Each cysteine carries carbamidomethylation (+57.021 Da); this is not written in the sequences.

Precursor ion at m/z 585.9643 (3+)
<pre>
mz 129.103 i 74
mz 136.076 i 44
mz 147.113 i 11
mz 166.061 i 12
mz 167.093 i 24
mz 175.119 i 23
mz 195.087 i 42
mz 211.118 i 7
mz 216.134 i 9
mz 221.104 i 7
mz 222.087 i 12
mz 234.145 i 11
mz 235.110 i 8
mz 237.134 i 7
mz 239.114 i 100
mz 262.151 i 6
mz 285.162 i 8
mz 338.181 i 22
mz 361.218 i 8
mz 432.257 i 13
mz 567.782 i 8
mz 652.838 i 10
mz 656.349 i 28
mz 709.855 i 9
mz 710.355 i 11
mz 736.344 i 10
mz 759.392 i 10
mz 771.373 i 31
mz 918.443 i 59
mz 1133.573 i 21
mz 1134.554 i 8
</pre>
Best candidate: THVN[+0.9840]GISKFDSHAVSR (50%)
What each peak is: 239.114 -> b2, 918.443 -> y8, 771.373 -> y7, 656.349 -> y6, 175.119 -> y1, 338.181 -> b3, 1133.573 -> y10, 432.257 -> y4, 710.355 -> b7, 759.392 -> y14++, 709.855 -> y13++, 216.134 -> SK internal, 285.162 -> y5++, 361.218 -> y3, 221.104 -> b2-H2O, 211.118 -> a2, 237.134 -> HV internal, 262.151 -> y2

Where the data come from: The sample material stems from Dreissena polymorpha. Proteins were subjected to digestion with trypsin. Instrument for these spectra: Q Exactive HF.